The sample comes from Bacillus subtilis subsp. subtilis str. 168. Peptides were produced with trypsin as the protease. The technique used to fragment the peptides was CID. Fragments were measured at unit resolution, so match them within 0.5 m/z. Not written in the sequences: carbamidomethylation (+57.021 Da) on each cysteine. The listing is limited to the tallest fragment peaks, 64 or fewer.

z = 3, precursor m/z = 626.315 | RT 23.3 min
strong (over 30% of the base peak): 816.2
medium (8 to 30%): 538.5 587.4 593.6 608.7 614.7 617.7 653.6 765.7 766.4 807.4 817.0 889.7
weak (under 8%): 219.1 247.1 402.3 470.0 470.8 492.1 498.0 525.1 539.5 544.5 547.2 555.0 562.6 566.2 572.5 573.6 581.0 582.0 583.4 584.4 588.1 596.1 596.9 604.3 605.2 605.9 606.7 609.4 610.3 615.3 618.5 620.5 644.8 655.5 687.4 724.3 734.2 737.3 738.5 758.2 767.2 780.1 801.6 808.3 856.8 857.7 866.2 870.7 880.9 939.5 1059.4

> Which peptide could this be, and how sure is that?
VFTGYRSQHNDAVGPTK (confidence 99%)

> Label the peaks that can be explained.
a2 219.1
y4 402.3
y9++ 470.0
y6 572.5
y16+++ 593.6
b11++ 653.6
y12++ 655.5
y7 687.4
y14++ 765.7
y8 801.6
y15++ 816.2
b16++ 866.2
y16++ 889.7
b8 939.5

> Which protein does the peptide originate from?
Catabolic NAD-specific glutamate dehydrogenase RocG (rocG, P39633), residues 64 to 80.